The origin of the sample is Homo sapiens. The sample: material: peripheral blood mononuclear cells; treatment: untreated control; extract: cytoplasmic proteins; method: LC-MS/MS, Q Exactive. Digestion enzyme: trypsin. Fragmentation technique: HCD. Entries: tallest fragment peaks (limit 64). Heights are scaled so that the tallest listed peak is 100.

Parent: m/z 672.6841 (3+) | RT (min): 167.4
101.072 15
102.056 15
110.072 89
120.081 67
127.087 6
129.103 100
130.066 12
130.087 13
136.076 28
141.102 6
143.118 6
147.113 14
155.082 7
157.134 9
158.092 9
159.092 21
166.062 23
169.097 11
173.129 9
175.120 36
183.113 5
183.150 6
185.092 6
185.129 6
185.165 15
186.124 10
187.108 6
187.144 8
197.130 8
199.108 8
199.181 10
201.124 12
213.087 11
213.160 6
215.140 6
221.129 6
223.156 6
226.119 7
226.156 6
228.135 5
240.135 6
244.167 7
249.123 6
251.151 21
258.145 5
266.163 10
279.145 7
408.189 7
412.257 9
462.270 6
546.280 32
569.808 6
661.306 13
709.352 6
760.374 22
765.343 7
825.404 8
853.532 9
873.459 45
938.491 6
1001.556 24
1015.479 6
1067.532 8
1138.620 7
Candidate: KGTFTDDLHKLVDNWAR
Assignment confidence: very high
Monoisotopic mass: 2015.0225 Da | Precursor mass error: +4.0 ppm | Bonds covered: 9 of 16 | Protein: Serine/threonine-protein kinase WNK1 (WNK1, Q9H4A3) | Protein positions: 2243-2259 | Precursor neutral mass: 2015.030 Da | Order not fixed by the main ion series: K1-G2, T3-D7, N14-A16
Fragment ions: 110.07 = immonium H, 120.08 = immonium F, 158.09 = y1-17, 159.09 = immonium W, 169.10 = b2-17, 175.12 = y1, 185.17 = LV-28 internal, 186.12 = b2, 213.16 = LV internal, 221.13 = TF-28 internal, 223.16 = LH-28 internal, 249.12 = TF internal, 251.15 = LH internal, 266.16 = HK internal, 546.28 = y4, 569.81 = y9^2, 661.31 = y5, 760.37 = y6, 765.34 = b7, 873.46 = y7, 1001.56 = y8, 1015.48 = b9, 1138.62 = y9